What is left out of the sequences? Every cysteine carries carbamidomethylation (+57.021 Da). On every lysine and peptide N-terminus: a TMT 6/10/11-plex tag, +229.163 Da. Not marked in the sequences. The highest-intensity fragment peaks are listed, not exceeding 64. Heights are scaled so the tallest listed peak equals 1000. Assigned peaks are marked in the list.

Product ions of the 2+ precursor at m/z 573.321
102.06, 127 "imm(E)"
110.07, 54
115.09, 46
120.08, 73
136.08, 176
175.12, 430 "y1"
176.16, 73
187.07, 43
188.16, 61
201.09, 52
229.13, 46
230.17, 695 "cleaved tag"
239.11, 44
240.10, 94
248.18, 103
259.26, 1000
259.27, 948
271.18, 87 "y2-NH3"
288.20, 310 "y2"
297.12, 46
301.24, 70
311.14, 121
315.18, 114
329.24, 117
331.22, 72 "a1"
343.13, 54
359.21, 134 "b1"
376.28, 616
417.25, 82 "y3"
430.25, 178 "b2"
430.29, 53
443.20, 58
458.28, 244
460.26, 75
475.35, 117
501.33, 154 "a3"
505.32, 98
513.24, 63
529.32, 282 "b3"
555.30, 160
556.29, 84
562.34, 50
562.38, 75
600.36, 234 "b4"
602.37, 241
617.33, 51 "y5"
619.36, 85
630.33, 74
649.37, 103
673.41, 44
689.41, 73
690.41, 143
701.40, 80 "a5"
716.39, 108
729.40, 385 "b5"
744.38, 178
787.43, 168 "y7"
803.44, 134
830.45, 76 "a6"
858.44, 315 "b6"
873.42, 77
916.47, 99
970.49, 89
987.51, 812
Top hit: EAVAEELR
Estimated probability: 0.99
Modified residues: only the fixed ones; Elemental formula: C46[13C]4H85N12[15N]O17; Monoisotopic mass: 1144.6291 Da; Intensity explained: 35%; Bonds covered: 7 of 7; Protein match: Putative glycosyltransferase YtcC (ytcC, O34413); Location: 69-76; Protein's organism: Bacillus subtilis; Order taken from the database: none

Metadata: Source organism: Bacillus subtilis PY79. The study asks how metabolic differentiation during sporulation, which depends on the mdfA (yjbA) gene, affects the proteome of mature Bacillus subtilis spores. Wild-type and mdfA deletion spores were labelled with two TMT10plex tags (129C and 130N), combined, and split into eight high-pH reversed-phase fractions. Recorded for this sample: strain: PY79; material: mature spores; extract: high pH reversed-phase peptide fraction; fraction: 1. The proteins had been digested by trypsin. Instrument: Orbitrap Fusion.